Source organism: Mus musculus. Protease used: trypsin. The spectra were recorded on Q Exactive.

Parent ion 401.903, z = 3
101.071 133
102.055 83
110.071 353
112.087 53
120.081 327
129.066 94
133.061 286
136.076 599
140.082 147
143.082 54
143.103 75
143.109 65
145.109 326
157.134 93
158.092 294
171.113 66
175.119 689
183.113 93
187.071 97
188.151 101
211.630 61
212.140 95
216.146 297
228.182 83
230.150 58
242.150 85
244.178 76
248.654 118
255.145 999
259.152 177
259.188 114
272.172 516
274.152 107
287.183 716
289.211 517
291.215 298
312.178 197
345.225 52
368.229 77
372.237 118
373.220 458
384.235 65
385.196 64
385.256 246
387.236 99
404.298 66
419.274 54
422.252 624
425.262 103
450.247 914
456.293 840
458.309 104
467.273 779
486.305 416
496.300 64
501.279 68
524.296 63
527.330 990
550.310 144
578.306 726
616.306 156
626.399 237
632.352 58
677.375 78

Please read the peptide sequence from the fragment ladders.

The precursor ion (m/z 401.903, charge 3+) has a neutral mass of 1202.687 Da.

y-ion ladder, read starting at the C-terminus, from H2O plus a proton (19.018):
y1 175.119: +156.101 = R
y2 272.172: +97.053 = P
y3 385.256: +113.084 = L/I
y4 456.293: +71.037 = A
y5 527.330: +71.037 = A
y6 626.399: +99.069 = V
Delta (MH+ - last y): 577.30 = a gap, not read here

b series read N-terminus first; origin at a proton (1.007):
b1 216.146: +215.139 = A with the terminal +144.10
b2 287.183: +71.037 = A
b3 450.247: +163.064 = Y
b4 578.306: +128.059 = Q
b5 677.375: +99.069 = V

Match = (itraq4)-AAYQVAALPR, mass (calc.) = 1202.689 Da. Telling L from I takes more than these masses.

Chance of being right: 99%
Ion assignments: immonium Q at 101.071, immonium R-NH3 at 112.087, immonium Y at 136.076, int AA at 143.082, whole tag at 145.109, y1-NH3 at 158.092, int VA at 171.113, y1 at 175.119, a1 at 188.151, b1 at 216.146, int VAA at 242.150, y2-NH3 at 255.145, a2 at 259.188, y2 at 272.172, b2 at 287.183, y3-NH3 at 368.229, y3 at 385.256, a3 at 422.252, b3 at 450.247, y4 at 456.293, y5 at 527.330, a4 at 550.310, b4 at 578.306, y6 at 626.399, b5 at 677.375